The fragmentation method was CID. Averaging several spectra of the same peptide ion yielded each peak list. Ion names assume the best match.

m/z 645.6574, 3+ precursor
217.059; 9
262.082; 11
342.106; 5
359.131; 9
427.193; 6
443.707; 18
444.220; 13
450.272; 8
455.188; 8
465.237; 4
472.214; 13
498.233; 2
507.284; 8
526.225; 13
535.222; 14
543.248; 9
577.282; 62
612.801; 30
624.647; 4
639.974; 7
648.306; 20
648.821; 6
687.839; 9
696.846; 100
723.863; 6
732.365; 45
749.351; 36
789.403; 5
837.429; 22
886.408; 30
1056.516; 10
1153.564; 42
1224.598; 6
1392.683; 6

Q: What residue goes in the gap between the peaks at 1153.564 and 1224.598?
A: For a gap of 71.034, the match is alanine (A), with residue mass 71.037.

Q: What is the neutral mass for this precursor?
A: Result 1933.950 Da; calc: (m/z − 1.00728) × 3.

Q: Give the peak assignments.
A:
y4+: 535.222
y5+: 648.306
y6+: 749.351
y7+: 886.408
y7++: 443.707
y9+: 1056.516
y10+: 1153.564
y10++: 577.282
y11+: 1224.598
y11++: 612.801
y13+: 1392.683
y13++: 696.846
y14++: 732.365
y16++: 837.429
b2+: 262.082
b3+: 359.131
b4+: 472.214
b5+: 543.248
y13-H2O++: 687.839
b3-NH3+: 342.106
b4-NH3+: 455.188
b5-NH3+: 526.225
a4+: 444.220
parent-NH3+++: 639.974
internal PLAPA: 450.272
internal PAAPGL: 507.284

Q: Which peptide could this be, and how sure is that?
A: M(ox)NPLAPAAPGLHTLAC(cam)ER
Reliability: 0.99

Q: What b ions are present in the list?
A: b2, b3, b4 and b5.